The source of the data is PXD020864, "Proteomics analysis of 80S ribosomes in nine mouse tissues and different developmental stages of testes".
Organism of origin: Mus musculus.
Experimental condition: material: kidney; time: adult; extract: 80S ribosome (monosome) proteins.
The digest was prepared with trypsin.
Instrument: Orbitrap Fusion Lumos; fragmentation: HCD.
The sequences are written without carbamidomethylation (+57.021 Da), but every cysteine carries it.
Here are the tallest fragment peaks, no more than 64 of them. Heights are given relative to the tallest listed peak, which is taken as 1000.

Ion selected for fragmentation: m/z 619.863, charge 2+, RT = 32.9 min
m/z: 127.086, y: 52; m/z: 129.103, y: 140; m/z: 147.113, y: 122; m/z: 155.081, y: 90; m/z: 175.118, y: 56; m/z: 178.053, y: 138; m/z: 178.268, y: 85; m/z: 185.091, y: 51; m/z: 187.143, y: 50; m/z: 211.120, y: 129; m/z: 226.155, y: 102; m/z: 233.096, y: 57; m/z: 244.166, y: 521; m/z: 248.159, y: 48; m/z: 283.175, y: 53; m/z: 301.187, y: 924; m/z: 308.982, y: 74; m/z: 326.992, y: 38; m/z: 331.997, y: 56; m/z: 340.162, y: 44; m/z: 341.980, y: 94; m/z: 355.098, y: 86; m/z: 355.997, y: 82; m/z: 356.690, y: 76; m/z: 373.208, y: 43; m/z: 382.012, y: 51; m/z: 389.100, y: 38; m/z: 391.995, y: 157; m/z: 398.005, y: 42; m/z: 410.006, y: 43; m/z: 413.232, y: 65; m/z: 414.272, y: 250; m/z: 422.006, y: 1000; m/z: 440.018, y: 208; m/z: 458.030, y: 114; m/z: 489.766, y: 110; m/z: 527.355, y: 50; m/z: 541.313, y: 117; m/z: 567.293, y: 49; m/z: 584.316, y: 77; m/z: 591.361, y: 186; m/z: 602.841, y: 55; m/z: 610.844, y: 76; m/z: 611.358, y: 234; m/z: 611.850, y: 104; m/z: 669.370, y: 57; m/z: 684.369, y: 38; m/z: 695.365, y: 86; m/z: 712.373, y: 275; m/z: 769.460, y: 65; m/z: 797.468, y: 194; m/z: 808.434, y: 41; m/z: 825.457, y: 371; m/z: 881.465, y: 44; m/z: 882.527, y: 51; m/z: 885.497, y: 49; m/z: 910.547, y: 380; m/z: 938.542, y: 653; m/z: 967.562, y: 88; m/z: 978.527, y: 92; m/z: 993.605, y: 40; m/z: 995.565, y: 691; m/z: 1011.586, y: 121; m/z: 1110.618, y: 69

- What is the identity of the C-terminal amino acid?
  That is lysine (K).

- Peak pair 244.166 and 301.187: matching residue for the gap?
  Observed difference: 57.021. Matching residue: glycine (G). Residue mass: 57.021.

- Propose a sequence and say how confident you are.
  1) ARELNQLLGPK - near certain, 99%

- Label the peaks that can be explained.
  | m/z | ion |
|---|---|
| 301.187 | y3 |
| 995.565 | b9 |
| 938.542 | b8 |
| 244.166 | y2 |
| 910.547 | a8 |
| 825.457 | b7 |
| 712.373 | b6 |
| 414.272 | y4 |
| 611.358 | parent-NH3(2+) |
| 797.468 | a7 |
| 129.103 | y1-H2O |
| 211.120 | b2-NH3 |
| 147.113 | y1 |
| 1011.586 | y9 |
| 489.766 | b9-NH3(2+) |
| 226.155 | y2-H2O |
| 978.527 | b9-NH3 |
| 155.081 | int GP |
| 584.316 | b5 |
| 356.690 | b6(2+) |
| 413.232 | b7(2+) |
| 769.460 | y7 |
| 283.175 | y3-H2O |
| 127.086 | int GP-CO |
| 527.355 | y5 |
| 567.293 | b5-NH3 |
| 340.162 | b3-NH3 |
| 808.434 | b7-NH3 |

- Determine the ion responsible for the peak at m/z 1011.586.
  For m/z 1011.586, the assignment is y9: the last 9 residues (ELNQLLGPK), charge 1+.

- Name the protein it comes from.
  N-acyl-aromatic-L-amino acid amidohydrolase (carboxylate-forming) (Acy3, Q91XE4), residues 93 to 103.

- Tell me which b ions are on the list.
  b5, b6, b7, b8 and b9.